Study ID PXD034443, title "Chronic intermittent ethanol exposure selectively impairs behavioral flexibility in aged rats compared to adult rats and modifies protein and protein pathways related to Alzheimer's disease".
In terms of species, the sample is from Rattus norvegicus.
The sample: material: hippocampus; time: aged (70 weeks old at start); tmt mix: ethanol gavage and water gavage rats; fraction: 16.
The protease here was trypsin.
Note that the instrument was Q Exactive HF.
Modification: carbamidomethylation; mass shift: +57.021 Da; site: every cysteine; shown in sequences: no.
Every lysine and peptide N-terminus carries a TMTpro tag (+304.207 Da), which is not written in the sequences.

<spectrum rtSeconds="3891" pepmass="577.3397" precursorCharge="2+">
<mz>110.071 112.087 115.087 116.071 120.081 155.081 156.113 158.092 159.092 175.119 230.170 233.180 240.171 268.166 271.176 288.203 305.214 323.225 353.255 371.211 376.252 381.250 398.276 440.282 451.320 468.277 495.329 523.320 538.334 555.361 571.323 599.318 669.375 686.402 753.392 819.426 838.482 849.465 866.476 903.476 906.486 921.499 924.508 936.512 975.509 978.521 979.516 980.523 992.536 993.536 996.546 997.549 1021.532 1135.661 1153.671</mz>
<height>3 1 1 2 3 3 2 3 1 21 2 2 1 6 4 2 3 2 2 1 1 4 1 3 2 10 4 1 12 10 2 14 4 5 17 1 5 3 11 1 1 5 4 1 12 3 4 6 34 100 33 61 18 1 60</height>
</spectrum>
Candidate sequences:
1) YMPGLLR, 99%
Mods: only the fixed ones; Chemical formula: C47[13C]7H89N11[15N]2O12S; Theoretical neutral mass: 1152.6650 Da; Error: -0.1 ppm; Explained intensity: 38%; Bonds covered: 5 of 6; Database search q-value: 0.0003; Measured neutral mass: 1152.665 Da; Order taken from the database: P3-G4
Ions assigned: Imm-R-NH3 112.087 | y1-NH3 158.092 | y1 175.119 | int(PGL) 268.166 | y2-NH3 271.176 | y2 288.203 | intact tag 305.214 | int(PGLL) 381.250 | a1 440.282 | b1 468.277 | y5-NH3 538.334 | y5 555.361 | a2 571.323 | b2 599.318 | y6-NH3 669.375 | y6 686.402 | b4 753.392 | a5 838.482 | b5 866.476 | precursor 1153.671